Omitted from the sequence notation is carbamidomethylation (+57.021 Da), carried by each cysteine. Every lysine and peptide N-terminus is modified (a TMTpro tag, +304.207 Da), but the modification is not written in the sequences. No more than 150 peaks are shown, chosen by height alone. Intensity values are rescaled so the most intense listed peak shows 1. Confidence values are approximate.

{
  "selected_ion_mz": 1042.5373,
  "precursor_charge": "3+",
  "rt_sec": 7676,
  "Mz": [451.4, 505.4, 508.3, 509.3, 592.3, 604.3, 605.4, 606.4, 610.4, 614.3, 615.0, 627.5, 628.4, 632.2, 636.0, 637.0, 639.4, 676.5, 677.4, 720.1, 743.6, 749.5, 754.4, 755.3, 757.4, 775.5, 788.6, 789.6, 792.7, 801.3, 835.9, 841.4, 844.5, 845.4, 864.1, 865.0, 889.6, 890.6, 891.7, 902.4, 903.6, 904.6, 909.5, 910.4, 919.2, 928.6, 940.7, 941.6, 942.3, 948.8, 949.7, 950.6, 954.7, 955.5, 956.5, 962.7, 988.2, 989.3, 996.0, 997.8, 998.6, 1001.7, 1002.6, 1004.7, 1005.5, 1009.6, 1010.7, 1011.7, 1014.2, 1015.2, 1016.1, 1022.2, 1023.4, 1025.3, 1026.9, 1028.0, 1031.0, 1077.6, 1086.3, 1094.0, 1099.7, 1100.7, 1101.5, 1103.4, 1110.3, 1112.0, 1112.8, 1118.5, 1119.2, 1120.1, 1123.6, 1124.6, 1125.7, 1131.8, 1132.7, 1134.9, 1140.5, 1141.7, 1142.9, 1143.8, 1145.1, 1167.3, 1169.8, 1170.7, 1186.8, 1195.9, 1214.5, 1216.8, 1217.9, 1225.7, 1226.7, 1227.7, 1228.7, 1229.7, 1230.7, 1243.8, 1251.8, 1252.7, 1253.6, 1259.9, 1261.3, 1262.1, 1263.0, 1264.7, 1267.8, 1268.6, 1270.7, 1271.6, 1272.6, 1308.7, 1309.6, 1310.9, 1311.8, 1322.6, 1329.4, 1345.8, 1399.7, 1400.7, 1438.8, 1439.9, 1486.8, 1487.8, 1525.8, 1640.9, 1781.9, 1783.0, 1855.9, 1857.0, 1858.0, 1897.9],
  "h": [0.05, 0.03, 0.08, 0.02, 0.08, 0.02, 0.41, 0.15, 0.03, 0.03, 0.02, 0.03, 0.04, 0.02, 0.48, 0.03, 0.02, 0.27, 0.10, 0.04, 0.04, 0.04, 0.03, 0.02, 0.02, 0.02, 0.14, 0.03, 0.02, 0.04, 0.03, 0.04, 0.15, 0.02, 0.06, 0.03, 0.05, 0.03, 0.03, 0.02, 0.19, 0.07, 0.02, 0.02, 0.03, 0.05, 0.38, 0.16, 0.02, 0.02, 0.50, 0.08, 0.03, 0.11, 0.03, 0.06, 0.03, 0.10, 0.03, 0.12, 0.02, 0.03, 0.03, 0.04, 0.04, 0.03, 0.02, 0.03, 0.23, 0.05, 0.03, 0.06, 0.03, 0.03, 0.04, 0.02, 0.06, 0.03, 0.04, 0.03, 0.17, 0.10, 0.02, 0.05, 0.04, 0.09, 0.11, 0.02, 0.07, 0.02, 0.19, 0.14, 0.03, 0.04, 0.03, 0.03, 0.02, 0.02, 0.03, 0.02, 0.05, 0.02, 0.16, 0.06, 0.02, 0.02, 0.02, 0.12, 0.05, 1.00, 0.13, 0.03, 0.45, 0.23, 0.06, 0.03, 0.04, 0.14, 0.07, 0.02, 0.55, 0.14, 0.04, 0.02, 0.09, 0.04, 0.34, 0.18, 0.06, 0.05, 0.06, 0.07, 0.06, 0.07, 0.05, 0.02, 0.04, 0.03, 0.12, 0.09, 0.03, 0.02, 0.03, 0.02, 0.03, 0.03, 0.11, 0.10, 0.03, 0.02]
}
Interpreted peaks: 451.4 y1, 505.4 b2, 508.3 y2, 509.3 y2 isotope, 592.3 b3, 636.0 y9²⁺, 639.4 y3, 788.6 b5, 789.6 b5 isotope, 841.4 y5, 844.5 y13²⁺, 903.6 b6, 904.6 b6 isotope, 940.7 y15-H2O²⁺, 949.7 y15²⁺, 955.5 y6, 956.5 y6 isotope, 1014.2 y16²⁺, 1099.7 b8, 1100.7 b8 isotope, 1112.0 y18²⁺, 1169.8 y19²⁺, 1228.7 b9, 1229.7 b9 isotope, 1252.7 y9-H2O, 1253.6 y9-H2O isotope, 1267.8 y21²⁺, 1270.7 y9, 1271.6 y9 isotope, 1399.7 y10, 1400.7 y10 isotope, 1438.8 b11, 1439.9 b11 isotope, 1486.8 y11, 1487.8 y11 isotope, 1525.8 b12, 1855.9 b15, 1857.0 b15 isotope, 1897.9 y15
Matches:
- SLSPVDPVEPISNSEPSMNSDMGK | 99%
PTMs: only the fixed ones; Chemical formula: C120[13C]14H219N29[15N]4O47S2; Precursor error: +11.1 ppm; Share of listed intensity explained: 42%; Bonds covered: 16 of 23; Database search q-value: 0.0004; Protein: Vezatin (VEZT, Q9HBM0); Precursor neutral mass: 3124.590 Da; Order not fixed by the main ion series: S1-L2, P4-V5, P7-V8, P10-I11, P16-M18, S20-D21

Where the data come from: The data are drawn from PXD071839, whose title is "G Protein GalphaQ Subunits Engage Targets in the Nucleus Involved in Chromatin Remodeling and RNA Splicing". Species sampled: Homo sapiens. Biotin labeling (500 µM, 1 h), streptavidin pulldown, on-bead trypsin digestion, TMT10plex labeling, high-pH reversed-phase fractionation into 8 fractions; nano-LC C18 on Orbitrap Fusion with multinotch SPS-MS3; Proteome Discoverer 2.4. Sample conditions: strain: HEK293A; material: cells; extract: streptavidin pulldown of biotinylated proteins; multiplexed conditions: Galphaq(Q209L)-TurboID, Galphaq(wild type)-TurboID, TurboID-CaaX control. The protein sample was treated with trypsin for digestion. The peptide ions were fragmented by CID; the mass spectrometer was Orbitrap Fusion. Fragments were measured at unit resolution, so match them within 0.5 m/z.